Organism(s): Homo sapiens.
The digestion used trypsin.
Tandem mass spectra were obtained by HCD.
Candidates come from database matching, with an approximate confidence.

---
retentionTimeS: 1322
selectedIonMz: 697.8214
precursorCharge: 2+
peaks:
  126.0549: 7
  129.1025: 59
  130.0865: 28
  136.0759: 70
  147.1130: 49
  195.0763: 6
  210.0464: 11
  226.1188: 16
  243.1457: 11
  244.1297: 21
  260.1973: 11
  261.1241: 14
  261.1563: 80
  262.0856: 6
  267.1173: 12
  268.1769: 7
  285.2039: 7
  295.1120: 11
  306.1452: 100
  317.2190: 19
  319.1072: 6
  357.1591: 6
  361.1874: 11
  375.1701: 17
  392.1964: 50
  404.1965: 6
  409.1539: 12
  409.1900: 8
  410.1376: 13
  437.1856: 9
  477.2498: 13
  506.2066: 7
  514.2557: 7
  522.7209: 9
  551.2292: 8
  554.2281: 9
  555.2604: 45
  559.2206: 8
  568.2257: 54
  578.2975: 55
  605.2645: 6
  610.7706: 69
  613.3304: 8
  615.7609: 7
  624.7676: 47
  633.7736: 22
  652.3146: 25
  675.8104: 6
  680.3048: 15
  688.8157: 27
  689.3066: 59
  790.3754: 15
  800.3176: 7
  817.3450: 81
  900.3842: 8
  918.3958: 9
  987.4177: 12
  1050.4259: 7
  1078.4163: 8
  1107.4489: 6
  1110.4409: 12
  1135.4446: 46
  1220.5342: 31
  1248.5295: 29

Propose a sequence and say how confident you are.
KRC[+57.0215]C[+57.0215]PDTC[+57.0215]GIK, 0.99

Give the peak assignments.
129.1025 (y1-18) | 130.0865 (y1-17) | 147.1130 (y1) | 260.1973 (y2) | 262.0856 (TC[+57.0215] internal) | 268.1769 (b2-17) | 285.2039 (b2) | 317.2190 (y3) | 319.1072 (TC[+57.0215]G internal) | 477.2498 (y4) | 559.2206 (b9-18^2) | 568.2257 (b9^2) | 578.2975 (y5) | 605.2645 (b4) | 615.7609 (b10-18^2) | 624.7676 (b10^2) | 633.7736 (y10^2) | 688.8157 (prec-18^2) | 689.3066 (prec-17^2) | 790.3754 (y7) | 800.3176 (b6-17) | 817.3450 (b6) | 900.3842 (b7-18) | 918.3958 (b7) | 1050.4259 (a8) | 1078.4163 (b8) | 1107.4489 (a9) | 1110.4409 (y9) | 1135.4446 (b9) | 1220.5342 (a10) | 1248.5295 (b10)

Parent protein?
Antileukoproteinase (SLPI, P03973), residues 61 to 71.